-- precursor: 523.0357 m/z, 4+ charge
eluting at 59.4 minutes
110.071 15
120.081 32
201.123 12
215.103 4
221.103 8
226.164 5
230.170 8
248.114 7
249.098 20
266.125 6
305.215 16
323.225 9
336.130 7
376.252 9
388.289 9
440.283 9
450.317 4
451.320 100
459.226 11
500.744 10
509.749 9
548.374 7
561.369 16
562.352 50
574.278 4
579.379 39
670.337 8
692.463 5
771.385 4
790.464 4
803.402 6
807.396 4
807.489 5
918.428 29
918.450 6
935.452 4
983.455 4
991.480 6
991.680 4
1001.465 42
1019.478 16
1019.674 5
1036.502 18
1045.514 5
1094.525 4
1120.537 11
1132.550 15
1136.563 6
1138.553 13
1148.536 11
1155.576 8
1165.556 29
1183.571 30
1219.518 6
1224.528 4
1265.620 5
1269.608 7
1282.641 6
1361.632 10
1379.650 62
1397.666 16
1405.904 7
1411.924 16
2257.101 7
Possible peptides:
1. [TMTpro]-QHSYDTFVDLQK[TMTpro], probability 0.99
PTMs: a TMTpro tag on the N-terminus and a TMTpro tag on K12
Monoisotopic mass: 2088.1137 Da
Backbone bonds with an ion: 7 of 11
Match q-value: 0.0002
Species: Rattus norvegicus
Observed mass: 2088.114 Da
Residues whose order the peaks leave open: Q1-D5
Explained peaks:
451.320: y1
226.164: y1++
579.379: y2
692.463: y3
807.489: y4
935.452: b5
1036.502: b6
1183.571: b7
1282.641: b8
1397.666: b9
561.369: y2-H2O
562.352: y2-NH3
790.464: y4-NH3
803.402: b4-NH3
918.428: b5-NH3
459.226: b5-H2O++
1019.478: b6-NH3
509.749: b6-H2O++
1165.556: b7-H2O
1265.620: b8-NH3
1379.650: b9-H2O
1155.576: a7
215.103: VD internal
110.071: H immonium
120.081: F immonium
305.215: cleaved tag

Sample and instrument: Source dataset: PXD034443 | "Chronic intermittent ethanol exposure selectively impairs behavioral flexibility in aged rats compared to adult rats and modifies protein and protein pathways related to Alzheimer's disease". The sample was prepared from Rattus norvegicus. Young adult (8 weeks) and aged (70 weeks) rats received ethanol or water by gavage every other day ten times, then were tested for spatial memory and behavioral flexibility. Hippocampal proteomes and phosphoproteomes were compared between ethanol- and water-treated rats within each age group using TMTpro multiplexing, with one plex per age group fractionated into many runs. Conditions of this sample: material: hippocampus; time: young adult (8 weeks old at start); tmt mix: ethanol gavage and water gavage rats; fraction: 3. Protease for the digest: trypsin. Source instrument: Q Exactive HF.